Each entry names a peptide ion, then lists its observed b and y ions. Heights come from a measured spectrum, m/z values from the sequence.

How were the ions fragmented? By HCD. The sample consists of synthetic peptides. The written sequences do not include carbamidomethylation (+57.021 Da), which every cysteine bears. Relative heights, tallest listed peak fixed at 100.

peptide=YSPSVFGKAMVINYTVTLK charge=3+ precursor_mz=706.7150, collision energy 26
1252.70;7 y11,
1181.66;5 y10,
1167.59;14 b11,
1068.52;7 b10,
1050.62;16 y9,
978.04;7 y18²⁺,
951.55;58 y8,
934.52;100 y17²⁺,
885.99;44 y16²⁺,
842.48;28 y15²⁺,
838.47;95 y7,
792.94;53 y14²⁺,
724.42;47 y6,
719.41;26 y13²⁺,
697.86;16 b13²⁺,
690.90;7 y12²⁺,
681.32;5 b6,
584.30;5 b11²⁺,
561.36;28 y5,
534.76;2 b10²⁺,
476.28;5 y8²⁺,
460.31;5 y4,
419.74;5 y7²⁺,
361.24;14 y3,
260.20;5 y2,
251.10;67 b2,
147.11;14 y1

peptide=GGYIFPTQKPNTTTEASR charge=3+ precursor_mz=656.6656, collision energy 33
1333.67;4 y12,
1232.62;4 y11,
1104.56;13 y10,
976.47;100 y9,
897.44;2 b17²⁺,
879.42;4 y8,
845.94;2 y15²⁺,
789.40;29 y14²⁺,
765.37;3 y7,
715.87;48 y13²⁺,
703.36;2 b13²⁺,
667.34;10 y12²⁺,
664.33;5 y6,
616.82;2 y11²⁺,
563.28;5 y5,
552.79;11 y10²⁺,
488.74;3 y9²⁺,
462.23;2 y4,
391.20;8 b4,
333.19;5 y3,
278.11;38 b3,
175.12;14 y1

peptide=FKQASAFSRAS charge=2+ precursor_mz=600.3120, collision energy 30
924.45;100 y9,
796.39;64 y8,
780.40;1 b7,
725.36;41 y7,
638.33;15 y6,
633.34;3 b6,
567.29;16 y5,
562.30;3 b5,
547.79;5 b10²⁺,
526.78;32 y10²⁺,
512.27;4 b9²⁺,
475.27;7 b4,
462.73;2 y9²⁺,
420.22;7 y4,
404.23;28 b3,
333.19;2 y3,
276.17;49 b2,
106.05;1 y1

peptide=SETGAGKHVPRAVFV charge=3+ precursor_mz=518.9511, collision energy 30
924.54;10 y8,
867.43;1 b9,
787.48;7 y7,
768.36;3 b8,
734.41;6 y14²⁺,
719.38;14 b14²⁺,
688.41;48 y6,
669.89;100 y13²⁺,
645.85;12 b13²⁺,
619.36;27 y12²⁺,
596.32;3 b12²⁺,
591.36;3 y5,
590.85;5 y11²⁺,
555.33;4 y10²⁺,
462.77;5 y8²⁺,
434.22;3 b9²⁺,
384.69;5 b8²⁺,
318.13;3 b3,
316.16;1 b7²⁺,
265.15;6 y2,
217.08;38 b2,
118.09;12 y1

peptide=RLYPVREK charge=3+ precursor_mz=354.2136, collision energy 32
791.44;3 y6,
629.38;23 b5,
628.38;69 y5,
531.32;42 y4,
457.76;6 b7²⁺,
433.26;77 b3,
432.26;30 y3,
393.24;9 b6²⁺,
315.19;2 b5²⁺,
314.69;13 y5²⁺,
276.16;6 y2,
270.19;100 b2,
147.11;6 y1

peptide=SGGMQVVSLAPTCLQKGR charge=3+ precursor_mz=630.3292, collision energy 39
1329.73;6 y12,
1230.66;13 y11,
1143.63;8 y10,
1128.57;2 b12,
1030.55;27 y9,
959.51;100 y8,
862.46;22 y7,
761.41;19 y6,
746.35;2 b8,
665.37;3 y12²⁺,
615.83;4 y11²⁺,
601.38;12 y5,
560.25;3 b6,
515.78;18 y9²⁺,
488.29;12 y4,
480.26;54 y8²⁺,
461.18;5 b5,
431.73;7 y7²⁺,
381.21;8 y6²⁺,
360.24;7 y3,
333.12;10 b4,
232.14;8 y2,
202.08;45 b3,
175.12;20 y1,
145.06;10 b2

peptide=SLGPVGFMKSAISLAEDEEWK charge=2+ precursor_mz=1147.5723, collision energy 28
1377.65;25 y12,
1188.64;50 b12,
1106.50;50 y9,
1047.51;100 y19²⁺,
1019.00;50 y18²⁺,
920.94;25 y16²⁺,
917.49;25 b9,
906.38;25 y7,
706.30;25 y5,
591.28;50 y4,
333.19;75 y2

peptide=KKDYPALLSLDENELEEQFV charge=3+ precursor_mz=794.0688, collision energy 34
1244.69;6 b11,
1129.66;7 b10,
1058.53;12 b18²⁺,
1016.58;12 b9,
994.50;14 b17²⁺,
929.98;25 b16²⁺,
929.55;36 b8,
865.45;30 b15²⁺,
816.46;44 b7,
808.91;46 b14²⁺,
744.39;24 b13²⁺,
703.38;15 b6,
687.37;8 b12²⁺,
622.85;10 b11²⁺,
535.29;20 b4,
508.79;8 b9²⁺,
465.28;9 b8²⁺,
408.73;7 b7²⁺,
393.21;3 y3,
372.22;8 b3,
352.19;3 b6²⁺,
265.15;100 y2,
257.20;5 b2,
129.10;45 b2²⁺,
118.09;52 y1

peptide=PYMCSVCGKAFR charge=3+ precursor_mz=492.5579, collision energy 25
1084.50;4 y9,
924.47;7 y8,
837.44;3 y7,
738.37;16 y6,
738.29;2 b6,
689.81;67 y11²⁺,
639.23;4 b5,
608.28;100 y10²⁺,
578.34;10 y5,
552.19;3 b4,
542.75;35 y9²⁺,
521.32;2 y4,
462.74;7 y8²⁺,
419.22;2 y7²⁺,
393.22;7 y3,
392.16;3 b3,
369.69;7 y6²⁺,
322.19;2 y2,
289.67;2 y5²⁺,
261.12;21 b2,
175.12;3 y1

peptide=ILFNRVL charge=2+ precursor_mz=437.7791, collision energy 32
761.47;34 y6,
648.38;100 y5,
644.39;1 b5,
501.31;13 y4,
387.27;2 y3,
227.18;9 b2

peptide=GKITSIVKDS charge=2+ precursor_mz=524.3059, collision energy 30
862.49;48 y8,
827.53;4 b8,
749.40;57 y7,
699.44;17 b7,
648.36;30 y6,
600.37;10 b6,
561.32;9 y5,
495.80;4 y9²⁺,
487.29;6 b5,
471.78;38 b9²⁺,
448.24;25 y4,
400.26;13 b4,
350.22;3 b7²⁺,
349.17;43 y3,
299.21;45 b3,
221.08;14 y2,
186.12;100 b2,
106.05;2 y1

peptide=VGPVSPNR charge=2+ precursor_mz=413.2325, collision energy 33
726.39;29 y7,
669.37;18 y6,
572.32;48 y5,
473.25;100 y4,
386.21;26 y3,
363.70;2 y7²⁺,
335.19;21 y6²⁺,
289.16;1 y2,
254.15;7 b3,
175.12;12 y1,
157.10;6 b2